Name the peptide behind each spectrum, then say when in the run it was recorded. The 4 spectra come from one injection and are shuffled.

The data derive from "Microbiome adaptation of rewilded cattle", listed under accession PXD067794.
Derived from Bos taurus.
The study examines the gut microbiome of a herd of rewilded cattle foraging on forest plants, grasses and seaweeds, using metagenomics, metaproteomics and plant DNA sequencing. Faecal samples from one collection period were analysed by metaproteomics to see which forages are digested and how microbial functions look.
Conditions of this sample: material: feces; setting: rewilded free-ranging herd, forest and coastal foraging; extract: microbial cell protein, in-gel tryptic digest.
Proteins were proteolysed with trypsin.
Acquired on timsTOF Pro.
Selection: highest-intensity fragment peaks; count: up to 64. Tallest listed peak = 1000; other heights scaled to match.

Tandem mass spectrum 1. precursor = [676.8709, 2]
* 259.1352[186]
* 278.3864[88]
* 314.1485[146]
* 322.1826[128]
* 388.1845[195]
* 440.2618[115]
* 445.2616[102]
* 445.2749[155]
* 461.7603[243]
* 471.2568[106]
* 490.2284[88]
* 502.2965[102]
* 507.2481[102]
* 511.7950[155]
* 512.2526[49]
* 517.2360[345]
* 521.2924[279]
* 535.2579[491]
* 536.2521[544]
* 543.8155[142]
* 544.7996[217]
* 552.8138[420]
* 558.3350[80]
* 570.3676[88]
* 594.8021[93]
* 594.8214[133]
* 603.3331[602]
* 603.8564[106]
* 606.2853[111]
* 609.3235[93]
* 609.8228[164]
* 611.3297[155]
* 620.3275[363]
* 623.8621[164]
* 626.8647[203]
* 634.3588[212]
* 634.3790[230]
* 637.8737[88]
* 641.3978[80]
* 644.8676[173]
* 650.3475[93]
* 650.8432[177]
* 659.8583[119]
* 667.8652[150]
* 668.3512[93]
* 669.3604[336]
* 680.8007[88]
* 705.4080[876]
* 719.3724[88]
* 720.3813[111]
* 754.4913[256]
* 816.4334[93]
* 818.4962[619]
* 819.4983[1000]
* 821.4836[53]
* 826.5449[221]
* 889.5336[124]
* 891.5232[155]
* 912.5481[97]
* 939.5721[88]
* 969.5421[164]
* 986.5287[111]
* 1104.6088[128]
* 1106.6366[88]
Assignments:
- 705.41: y6+
- 818.50: y7+
- 603.33: y11++
- 535.26: b5+
- 552.81: y10++
- 517.24: b5-H2O+
- 521.29: y4+
- 754.49: y7-CH4SO+
- 634.38: y5+
- 388.18: internal TTNA
- 667.87: precursor-H2O++
- 543.82: y10-H2O++
- 594.82: y11-NH3++
- 1104.61: y10+
- 889.53: y8+
- 986.53: y9-NH3+
- 445.26: y8++
- 502.30: y9++
- 668.35: precursor-NH3++
- 719.37: b7+
- 939.57: y9-CH4SO+
Top candidate: FTTNAIALAM[Oxidation]KR (99%)
RT: 30.3 min

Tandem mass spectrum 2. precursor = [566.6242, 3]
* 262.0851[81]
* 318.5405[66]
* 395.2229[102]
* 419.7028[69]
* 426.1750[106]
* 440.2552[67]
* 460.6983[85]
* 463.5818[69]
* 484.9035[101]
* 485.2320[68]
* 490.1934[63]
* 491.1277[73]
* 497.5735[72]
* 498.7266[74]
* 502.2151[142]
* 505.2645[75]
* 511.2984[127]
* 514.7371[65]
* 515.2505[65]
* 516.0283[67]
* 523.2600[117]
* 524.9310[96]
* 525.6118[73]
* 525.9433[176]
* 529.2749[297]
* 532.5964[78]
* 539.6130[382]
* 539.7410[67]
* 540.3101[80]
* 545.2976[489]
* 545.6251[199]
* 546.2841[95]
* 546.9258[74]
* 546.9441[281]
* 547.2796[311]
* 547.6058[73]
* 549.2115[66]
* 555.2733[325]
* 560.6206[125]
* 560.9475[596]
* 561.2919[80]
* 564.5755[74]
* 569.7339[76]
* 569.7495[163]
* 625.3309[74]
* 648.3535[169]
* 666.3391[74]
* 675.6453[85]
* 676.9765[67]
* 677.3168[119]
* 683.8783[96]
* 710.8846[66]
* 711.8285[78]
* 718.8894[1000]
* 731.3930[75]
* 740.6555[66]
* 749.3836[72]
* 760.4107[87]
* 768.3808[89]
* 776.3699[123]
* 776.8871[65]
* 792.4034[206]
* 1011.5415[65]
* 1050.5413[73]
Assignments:
- 718.89: y13++
- 560.95: precursor-NH3+++
- 792.40: y14++
- 648.35: y6+
- 511.30: y5+
- 560.62: precursor-H2O+++
- 776.37: b14++
- 546.28: y10-NH3++
- 760.41: y14-CH4SO++
- 460.70: b8-NH3++
- 262.09: b2+
- 440.26: y4+
- 1011.54: y9+
Top candidate: NM[Oxidation]ATRPYSIHAHGVK (99%)
RT: 8.6 min

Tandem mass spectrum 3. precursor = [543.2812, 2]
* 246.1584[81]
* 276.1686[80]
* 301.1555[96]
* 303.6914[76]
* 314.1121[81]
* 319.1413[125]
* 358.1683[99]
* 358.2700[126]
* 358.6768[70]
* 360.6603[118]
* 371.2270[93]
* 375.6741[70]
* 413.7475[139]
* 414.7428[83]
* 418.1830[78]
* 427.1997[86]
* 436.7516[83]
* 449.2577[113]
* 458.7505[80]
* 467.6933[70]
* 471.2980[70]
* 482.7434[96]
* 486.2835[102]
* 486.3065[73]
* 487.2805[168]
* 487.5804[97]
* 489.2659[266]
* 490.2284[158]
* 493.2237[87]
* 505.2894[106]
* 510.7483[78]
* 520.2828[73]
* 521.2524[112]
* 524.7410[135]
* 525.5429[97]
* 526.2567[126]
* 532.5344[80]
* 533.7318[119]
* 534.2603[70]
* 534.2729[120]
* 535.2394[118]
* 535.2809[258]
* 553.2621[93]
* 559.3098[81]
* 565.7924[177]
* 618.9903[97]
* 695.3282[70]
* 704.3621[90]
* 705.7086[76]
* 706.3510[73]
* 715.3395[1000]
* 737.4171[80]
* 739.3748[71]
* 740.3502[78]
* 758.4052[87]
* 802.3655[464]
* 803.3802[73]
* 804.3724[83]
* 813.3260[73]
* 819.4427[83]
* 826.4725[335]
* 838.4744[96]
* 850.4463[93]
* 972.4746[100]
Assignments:
- 715.34: y6+
- 802.37: y7+
- 490.23: y4+
- 534.27: precursor-H2O++
- 972.47: y9+
- 358.17: y6++
- 371.23: b4+
- 246.16: y2+
Top candidate: LGLSPQEDAR (95%)
RT: 21.6 min

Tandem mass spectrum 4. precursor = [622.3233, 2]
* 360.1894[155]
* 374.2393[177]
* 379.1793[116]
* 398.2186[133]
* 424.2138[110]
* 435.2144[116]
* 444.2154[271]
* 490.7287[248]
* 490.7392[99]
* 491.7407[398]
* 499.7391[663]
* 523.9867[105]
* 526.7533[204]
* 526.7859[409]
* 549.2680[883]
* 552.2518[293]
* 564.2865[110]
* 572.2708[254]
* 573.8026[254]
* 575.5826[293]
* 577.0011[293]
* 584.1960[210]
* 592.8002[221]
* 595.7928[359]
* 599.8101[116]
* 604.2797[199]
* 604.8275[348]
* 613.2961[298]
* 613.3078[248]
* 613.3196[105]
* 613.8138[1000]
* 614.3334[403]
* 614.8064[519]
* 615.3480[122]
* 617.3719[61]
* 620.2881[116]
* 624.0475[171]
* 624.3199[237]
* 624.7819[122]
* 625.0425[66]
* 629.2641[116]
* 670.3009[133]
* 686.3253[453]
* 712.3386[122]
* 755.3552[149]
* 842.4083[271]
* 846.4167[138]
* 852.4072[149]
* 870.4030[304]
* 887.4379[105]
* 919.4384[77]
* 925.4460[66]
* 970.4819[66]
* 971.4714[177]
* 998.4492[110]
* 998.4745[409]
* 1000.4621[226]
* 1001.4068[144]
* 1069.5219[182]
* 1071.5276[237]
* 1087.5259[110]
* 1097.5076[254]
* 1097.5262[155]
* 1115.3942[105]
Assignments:
- 613.81: precursor-NH3++
- 549.27: b12++
- 499.74: b11++
- 686.33: b8+
- 998.47: b11+
- 870.40: b10+
- 842.41: a10+
- 572.27: b6+
- 490.73: b11-H2O++
- 1069.52: y12-H2O+
- 374.24: y3+
- 1097.53: b12+
- 852.41: b10-H2O+
- 846.42: y9+
- 398.22: b4+
- 615.35: y6+
- 1087.53: y12+
- 613.32: precursor-H2O++
Top candidate: RGPSSSGGPSQVK (99%)
RT: 6.3 min